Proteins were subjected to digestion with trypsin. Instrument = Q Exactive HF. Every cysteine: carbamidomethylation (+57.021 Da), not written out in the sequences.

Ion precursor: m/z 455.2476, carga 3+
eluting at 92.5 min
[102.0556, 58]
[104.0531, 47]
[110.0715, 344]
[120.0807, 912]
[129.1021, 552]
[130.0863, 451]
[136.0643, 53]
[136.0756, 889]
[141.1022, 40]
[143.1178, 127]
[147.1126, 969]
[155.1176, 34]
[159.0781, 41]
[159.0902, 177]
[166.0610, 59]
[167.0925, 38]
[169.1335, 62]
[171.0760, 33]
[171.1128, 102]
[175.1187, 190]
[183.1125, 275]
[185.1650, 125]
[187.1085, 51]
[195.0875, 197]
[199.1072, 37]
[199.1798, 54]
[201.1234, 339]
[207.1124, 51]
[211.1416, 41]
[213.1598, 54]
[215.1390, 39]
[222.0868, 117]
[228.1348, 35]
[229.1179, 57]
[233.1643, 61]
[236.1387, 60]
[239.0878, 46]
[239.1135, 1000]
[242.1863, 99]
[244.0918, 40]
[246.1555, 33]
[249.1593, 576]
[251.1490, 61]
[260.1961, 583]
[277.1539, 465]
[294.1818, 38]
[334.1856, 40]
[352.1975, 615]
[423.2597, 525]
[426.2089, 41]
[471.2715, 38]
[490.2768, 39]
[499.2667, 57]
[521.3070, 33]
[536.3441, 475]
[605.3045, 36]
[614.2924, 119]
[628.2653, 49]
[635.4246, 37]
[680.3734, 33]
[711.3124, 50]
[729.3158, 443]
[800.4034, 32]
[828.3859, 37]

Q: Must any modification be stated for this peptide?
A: No, nothing to report.

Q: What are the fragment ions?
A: 147.1126 -> y1 | 260.1961 -> y2 | 423.2597 -> y3 | 536.3441 -> y4 | 239.1135 -> b2 | 352.1975 -> b3 | 499.2667 -> b4 | 614.2924 -> b5 | 729.3158 -> b6 | 828.3859 -> b7 | 129.1021 -> y1-H2O | 130.0863 -> y1-NH3 | 242.1863 -> y2-H2O | 334.1856 -> b3-H2O | 711.3124 -> b6-H2O | 471.2715 -> a4 | 185.1650 -> internal VI-CO | 213.1598 -> internal VI | 249.1593 -> internal IY-CO | 251.1490 -> internal HL | 277.1539 -> internal IY | 110.0715 -> imm(H) | 120.0807 -> imm(F) | 136.0756 -> imm(Y)

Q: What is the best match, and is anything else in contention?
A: THLFDDVIYLK
Conf.: confident

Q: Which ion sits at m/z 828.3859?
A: That peak, m/z 828.3859, is b7: the first 7 residues (THLFDDV), charge 1+.

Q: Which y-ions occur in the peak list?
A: y1, y2, y3 and y4.

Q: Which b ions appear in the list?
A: b2, b3, b4, b5, b6 and b7.

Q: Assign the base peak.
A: The m/z 239.1135 peak is b2, meaning the first 2 residues (TH), charge 1+.